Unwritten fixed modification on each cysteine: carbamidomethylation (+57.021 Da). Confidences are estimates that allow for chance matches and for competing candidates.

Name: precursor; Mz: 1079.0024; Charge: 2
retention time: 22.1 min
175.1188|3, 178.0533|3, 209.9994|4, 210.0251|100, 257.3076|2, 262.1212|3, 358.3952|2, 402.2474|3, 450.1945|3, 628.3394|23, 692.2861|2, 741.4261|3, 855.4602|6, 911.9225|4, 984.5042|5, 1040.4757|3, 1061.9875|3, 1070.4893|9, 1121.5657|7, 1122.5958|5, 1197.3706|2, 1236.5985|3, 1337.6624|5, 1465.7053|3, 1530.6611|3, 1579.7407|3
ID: STFNQNQTDHENLPEQVR
Est. probability: 0.99
Close rivals: nothing close
Molecular formula: C89H137N29O34 | Calculated monoisotopic mass: 2155.9883 Da | Share of listed intensity explained: 37% | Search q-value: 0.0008 | Neutral mass: 2155.990 Da | Residues the ladder does not order: S1-N4, P14-E15, Q16-V17
Interpreted peaks: y1+ = 175.1188 | y3+ = 402.2474 | b4+ = 450.1945 | y5+ = 628.3394 | b6+ = 692.2861 | y6+ = 741.4261 | y7+ = 855.4602 | y8+ = 984.5042 | precursor-NH3++ = 1070.4893 | y9+ = 1121.5657 | y10+ = 1236.5985 | y11+ = 1337.6624 | y12+ = 1465.7053 | y13+ = 1579.7407

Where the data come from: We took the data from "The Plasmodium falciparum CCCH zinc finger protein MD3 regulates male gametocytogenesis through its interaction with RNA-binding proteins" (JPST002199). The sample: organism: Plasmodium falciparum. The sample was digested using trypsin. Fragment ions were generated by HCD.